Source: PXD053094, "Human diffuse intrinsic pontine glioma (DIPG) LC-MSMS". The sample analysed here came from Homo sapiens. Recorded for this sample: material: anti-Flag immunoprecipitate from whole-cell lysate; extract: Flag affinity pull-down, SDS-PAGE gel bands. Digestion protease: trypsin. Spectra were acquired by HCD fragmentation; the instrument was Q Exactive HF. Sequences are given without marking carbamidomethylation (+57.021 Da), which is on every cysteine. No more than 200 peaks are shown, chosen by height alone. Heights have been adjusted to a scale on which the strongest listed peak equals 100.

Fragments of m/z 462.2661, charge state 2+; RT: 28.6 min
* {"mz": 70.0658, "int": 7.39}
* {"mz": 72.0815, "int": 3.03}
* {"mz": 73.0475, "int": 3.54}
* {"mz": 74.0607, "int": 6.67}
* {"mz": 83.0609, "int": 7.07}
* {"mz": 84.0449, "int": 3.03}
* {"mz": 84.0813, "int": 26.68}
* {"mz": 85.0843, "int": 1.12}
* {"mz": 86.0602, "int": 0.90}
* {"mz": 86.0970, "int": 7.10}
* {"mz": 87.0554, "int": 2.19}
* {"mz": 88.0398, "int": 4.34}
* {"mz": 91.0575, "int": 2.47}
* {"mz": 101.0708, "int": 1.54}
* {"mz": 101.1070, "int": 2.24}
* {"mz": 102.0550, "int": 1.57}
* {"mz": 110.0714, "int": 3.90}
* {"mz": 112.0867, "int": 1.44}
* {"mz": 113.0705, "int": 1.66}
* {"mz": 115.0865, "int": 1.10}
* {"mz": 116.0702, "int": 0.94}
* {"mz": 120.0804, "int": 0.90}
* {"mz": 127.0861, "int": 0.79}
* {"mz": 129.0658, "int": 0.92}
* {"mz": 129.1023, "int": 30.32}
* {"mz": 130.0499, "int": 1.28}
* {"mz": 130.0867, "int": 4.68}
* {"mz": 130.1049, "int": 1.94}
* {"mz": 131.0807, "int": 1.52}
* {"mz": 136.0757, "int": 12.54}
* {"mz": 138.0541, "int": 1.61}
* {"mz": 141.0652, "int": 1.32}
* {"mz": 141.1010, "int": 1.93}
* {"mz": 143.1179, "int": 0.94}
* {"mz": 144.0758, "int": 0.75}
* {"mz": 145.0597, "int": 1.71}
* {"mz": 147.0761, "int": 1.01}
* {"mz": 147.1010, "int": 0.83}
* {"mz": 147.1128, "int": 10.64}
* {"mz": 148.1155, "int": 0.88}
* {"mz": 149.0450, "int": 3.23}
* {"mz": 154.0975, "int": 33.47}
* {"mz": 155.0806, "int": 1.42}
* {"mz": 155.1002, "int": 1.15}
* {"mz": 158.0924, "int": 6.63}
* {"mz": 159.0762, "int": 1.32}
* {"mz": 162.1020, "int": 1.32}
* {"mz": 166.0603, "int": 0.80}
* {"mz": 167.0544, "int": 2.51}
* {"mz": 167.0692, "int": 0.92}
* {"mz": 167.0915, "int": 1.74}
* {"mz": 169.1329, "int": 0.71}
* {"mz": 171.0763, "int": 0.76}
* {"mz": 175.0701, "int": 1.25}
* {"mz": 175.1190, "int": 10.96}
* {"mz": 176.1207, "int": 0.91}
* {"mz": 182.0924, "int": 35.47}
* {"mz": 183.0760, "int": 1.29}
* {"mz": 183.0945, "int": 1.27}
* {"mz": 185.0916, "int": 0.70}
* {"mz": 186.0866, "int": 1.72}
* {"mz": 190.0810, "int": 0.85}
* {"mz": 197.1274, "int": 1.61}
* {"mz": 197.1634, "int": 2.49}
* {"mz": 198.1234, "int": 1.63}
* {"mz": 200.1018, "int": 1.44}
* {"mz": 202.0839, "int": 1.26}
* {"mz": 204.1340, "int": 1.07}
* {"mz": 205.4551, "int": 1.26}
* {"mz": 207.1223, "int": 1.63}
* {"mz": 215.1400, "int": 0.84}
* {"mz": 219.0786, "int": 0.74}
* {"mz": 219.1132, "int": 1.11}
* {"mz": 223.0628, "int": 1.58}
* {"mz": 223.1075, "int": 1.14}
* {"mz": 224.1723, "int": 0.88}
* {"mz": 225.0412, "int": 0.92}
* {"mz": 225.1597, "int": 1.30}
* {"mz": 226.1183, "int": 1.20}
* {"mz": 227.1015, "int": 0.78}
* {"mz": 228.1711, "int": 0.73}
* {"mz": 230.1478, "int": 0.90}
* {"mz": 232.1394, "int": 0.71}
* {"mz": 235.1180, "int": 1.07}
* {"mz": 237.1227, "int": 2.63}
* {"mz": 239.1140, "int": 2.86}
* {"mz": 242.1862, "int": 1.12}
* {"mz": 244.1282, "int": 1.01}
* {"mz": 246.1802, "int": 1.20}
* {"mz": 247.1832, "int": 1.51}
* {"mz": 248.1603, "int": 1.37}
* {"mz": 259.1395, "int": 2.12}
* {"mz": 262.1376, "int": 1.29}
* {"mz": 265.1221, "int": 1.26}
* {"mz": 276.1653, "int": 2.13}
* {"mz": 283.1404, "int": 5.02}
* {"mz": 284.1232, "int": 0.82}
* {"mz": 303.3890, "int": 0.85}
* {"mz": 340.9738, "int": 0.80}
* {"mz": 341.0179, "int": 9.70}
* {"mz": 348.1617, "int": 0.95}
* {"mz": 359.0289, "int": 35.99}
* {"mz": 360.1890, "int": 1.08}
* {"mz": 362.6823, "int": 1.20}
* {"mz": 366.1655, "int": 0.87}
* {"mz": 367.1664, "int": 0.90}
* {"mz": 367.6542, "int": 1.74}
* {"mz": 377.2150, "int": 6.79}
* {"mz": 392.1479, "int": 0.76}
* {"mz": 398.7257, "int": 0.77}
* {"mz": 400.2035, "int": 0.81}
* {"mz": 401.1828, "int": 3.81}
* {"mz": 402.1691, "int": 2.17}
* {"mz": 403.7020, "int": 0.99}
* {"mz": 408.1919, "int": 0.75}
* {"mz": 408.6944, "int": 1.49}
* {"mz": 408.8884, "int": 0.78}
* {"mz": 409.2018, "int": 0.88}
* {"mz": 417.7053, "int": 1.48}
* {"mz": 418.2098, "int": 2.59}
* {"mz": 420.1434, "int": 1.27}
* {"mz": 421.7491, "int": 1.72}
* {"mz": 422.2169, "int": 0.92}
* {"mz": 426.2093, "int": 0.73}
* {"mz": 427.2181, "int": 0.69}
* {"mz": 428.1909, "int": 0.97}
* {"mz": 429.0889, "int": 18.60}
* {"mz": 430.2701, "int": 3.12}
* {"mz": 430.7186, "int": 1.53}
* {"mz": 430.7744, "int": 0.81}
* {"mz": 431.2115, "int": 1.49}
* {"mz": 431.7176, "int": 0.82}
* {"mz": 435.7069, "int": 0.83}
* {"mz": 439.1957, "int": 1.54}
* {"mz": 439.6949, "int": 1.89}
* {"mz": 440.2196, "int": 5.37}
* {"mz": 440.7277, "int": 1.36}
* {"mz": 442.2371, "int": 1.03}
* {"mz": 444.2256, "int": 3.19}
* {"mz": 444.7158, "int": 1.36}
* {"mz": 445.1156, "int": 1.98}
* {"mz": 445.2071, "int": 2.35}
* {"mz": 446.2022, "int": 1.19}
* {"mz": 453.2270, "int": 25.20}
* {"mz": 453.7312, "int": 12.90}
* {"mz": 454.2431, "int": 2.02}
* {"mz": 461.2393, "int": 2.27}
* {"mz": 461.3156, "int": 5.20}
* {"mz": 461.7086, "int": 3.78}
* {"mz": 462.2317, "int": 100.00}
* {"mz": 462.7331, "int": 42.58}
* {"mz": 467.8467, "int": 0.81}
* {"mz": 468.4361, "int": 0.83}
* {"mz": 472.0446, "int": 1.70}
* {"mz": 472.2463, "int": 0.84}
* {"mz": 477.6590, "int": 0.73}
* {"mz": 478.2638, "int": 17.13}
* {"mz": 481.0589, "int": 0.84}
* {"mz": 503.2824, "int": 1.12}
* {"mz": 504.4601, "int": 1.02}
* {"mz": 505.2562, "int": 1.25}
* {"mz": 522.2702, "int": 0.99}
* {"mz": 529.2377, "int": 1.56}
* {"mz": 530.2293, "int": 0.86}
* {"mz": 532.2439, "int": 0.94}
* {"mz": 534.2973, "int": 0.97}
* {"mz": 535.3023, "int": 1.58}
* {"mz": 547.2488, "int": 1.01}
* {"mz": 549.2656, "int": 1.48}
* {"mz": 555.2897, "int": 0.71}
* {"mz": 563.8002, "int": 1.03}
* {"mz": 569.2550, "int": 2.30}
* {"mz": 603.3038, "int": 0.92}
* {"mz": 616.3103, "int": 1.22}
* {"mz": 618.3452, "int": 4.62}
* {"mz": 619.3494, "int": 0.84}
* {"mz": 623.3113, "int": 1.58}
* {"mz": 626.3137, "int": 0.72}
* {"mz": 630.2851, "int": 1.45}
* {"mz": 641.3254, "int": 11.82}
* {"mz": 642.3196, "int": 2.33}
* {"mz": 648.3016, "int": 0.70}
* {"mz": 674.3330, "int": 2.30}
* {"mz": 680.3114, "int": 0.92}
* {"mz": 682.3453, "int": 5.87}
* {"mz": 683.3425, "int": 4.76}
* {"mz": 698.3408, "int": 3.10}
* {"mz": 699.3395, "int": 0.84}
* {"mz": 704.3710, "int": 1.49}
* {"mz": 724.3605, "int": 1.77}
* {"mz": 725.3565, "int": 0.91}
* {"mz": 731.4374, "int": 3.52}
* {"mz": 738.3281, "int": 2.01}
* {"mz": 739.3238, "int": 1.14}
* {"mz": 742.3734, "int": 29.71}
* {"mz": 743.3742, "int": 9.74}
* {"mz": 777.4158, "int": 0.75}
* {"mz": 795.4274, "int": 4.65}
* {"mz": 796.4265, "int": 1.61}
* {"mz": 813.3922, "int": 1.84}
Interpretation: KLLM(+15.99)SSTK
Conf.: very likely
Next best: -
Calculated mass: 922.5158 Da
Precursor mass error: +2.0 ppm
Share of listed intensity explained: 15%
Bond coverage: 5 of 7
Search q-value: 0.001
Species: Homo sapiens
Precursor neutral mass: 922.518 Da
Residues whose order the peaks leave open: M4-S6
Interpreted peaks: y_1 at 147.1128, y_2 at 248.1603, y_5 at 569.2550, y_6 at 682.3453, y_7 at 795.4274, b_2 at 242.1862, b_7 at 777.4158, y_1-H2O at 129.1023, y_1-NH3 at 130.0867, y_2-H2O at 230.1478, y_6-CH4SO at 618.3452, b_2-H2O at 224.1723, b_2-NH3 at 225.1597, a_1 at 101.1070, immonium T at 74.0607, immonium K-NH3 at 84.0813, immonium L/I at 86.0970, immonium K-NH3 isotope at 85.0843, y_1-H2O isotope at 130.1049, y_1 isotope at 148.1155, y_6-CH4SO isotope at 619.3494, y_6 isotope at 683.3425, y_7 isotope at 796.4265